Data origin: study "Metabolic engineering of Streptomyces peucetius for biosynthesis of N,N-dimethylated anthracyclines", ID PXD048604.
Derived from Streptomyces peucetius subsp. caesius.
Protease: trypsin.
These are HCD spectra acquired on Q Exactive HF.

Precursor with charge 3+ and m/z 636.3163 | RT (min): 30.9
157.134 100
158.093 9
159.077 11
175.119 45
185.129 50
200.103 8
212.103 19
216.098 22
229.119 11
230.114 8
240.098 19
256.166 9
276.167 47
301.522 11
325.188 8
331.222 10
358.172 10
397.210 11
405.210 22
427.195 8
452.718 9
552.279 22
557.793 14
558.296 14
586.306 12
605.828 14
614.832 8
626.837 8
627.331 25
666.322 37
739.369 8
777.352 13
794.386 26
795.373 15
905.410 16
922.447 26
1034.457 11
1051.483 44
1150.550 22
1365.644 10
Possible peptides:
1. AIASAQSQVEQQNFETR | 99%
Mods: none
Calculated monoisotopic mass: 1905.9181 Da
Explained intensity: 79%
Backbone bonds with an ion: 12 of 16
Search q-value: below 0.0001
Organism: Streptomyces peucetius
Observed mass: 1905.927 Da
Order not shown by the fragments: A1-I2, S4-Q6, S7-Q8
Fragment assignments: 157.134 is a2, 158.093 is y1-NH3, 159.077 is internal AS, 175.119 is y1, 185.129 is b2, 200.103 is internal AQ, 212.103 is internal ASA-H2O, 216.098 is internal QS, 229.119 is internal VE, 230.114 is internal ASA, 256.166 is b3, 276.167 is y2, 325.188 is b4-H2O, 358.172 is internal ASAQ, 405.210 is y3, 452.718 is y7-H2O²⁺, 552.279 is y4, 666.322 is y5, 739.369 is b8-H2O, 777.352 is y6-NH3, 794.386 is y6, 905.410 is y7-NH3, 922.447 is y7, 1034.457 is y8-NH3, 1051.483 is y8, 1150.550 is y9, 1365.644 is y11